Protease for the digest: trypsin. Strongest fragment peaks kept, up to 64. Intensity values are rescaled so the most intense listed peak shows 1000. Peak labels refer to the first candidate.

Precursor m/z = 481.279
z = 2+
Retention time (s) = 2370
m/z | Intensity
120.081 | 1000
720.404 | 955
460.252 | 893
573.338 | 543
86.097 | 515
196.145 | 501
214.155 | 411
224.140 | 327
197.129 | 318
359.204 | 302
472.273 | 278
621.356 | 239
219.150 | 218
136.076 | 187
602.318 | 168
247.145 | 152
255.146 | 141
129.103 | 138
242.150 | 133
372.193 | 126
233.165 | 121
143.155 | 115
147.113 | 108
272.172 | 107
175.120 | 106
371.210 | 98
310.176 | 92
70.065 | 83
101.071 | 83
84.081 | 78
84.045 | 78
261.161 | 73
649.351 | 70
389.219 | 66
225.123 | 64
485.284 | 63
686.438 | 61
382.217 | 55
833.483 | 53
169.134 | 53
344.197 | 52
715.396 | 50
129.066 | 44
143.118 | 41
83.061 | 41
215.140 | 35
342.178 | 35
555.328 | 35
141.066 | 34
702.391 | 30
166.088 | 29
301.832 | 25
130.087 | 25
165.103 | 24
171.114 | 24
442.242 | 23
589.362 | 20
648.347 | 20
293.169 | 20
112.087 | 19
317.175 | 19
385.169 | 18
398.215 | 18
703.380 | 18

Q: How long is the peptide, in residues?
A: Length: 8 residues.

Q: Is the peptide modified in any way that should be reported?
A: No modifications to list.

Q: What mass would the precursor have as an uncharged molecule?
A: Neutral mass = 2 × (m/z − 1.00728) = 960.543 Da.

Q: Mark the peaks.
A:
y1 +R 175.120
y2 +P 272.172
y3 +S 359.204
y4 +T 460.252
y5 +L 573.338
y6 +F 720.404
y7 +L 833.483
b2 +QL 242.150
b3 +F 389.219
y2-NH3 255.146
y3-NH3 342.178
y4-H2O 442.242
y5-H2O 555.328
y6-H2O 702.391
y6-NH3 703.380
b2-H2O 224.140
b2-NH3 225.123
b3-H2O 371.210
b3-NH3 372.193
a1 101.071
a2 214.155
p-H2O++ 472.273
internal LT-H2O 197.129
internal LT 215.140
internal LF-CO 233.165
internal LF 261.161
imm P 70.065
imm Q-NH3 84.045
imm L/I 86.097
imm R-NH3 112.087
imm F 120.081

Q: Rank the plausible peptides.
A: QLFLTSPR (confidence 99%)

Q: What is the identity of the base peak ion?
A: m/z 120.081 is identified as imm F, representing the immonium ion of phenylalanine.

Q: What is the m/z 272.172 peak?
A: Identity of m/z 272.172: y2 - the last 2 residues (PR), charge 1+.

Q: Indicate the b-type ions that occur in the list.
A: b2 and b3.

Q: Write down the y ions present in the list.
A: y1, y2, y3, y4, y5, y6 and y7.